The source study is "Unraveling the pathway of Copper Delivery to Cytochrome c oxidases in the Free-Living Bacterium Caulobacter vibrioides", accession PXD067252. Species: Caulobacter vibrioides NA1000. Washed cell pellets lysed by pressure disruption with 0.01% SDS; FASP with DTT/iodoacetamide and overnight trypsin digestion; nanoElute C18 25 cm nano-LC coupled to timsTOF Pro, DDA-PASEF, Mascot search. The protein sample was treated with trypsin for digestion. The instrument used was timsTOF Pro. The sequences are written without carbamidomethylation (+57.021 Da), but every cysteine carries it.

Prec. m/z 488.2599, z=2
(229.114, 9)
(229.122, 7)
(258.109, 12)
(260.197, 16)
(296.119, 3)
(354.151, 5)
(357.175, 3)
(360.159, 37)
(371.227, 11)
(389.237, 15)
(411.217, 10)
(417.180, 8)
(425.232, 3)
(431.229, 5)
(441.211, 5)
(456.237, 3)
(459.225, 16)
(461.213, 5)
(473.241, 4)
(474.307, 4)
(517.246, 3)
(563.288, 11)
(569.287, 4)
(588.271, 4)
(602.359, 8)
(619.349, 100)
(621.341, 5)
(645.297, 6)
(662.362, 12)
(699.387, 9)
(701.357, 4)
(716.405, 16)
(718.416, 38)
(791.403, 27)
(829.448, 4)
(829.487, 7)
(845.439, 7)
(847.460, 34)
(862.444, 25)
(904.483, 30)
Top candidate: AGEVMVEIK 99%
Elemental formula: C42H74N10O14S
Monoisotopic mass: 974.5107 Da
Share of listed intensity explained: 61%
Precursor neutral mass: 974.505 Da
Explained peaks:
- 260.197: y2
- 389.237: y3
- 619.349: y5
- 718.416: y6
- 847.460: y7
- 904.483: y8
- 258.109: b3
- 357.175: b4
- 371.227: y3-H2O
- 829.448: y7-H2O
- 360.159: internal-EVM
- 417.180: internal-GEVM
- 459.225: internal-EVMV
- 473.241: internal-MVEI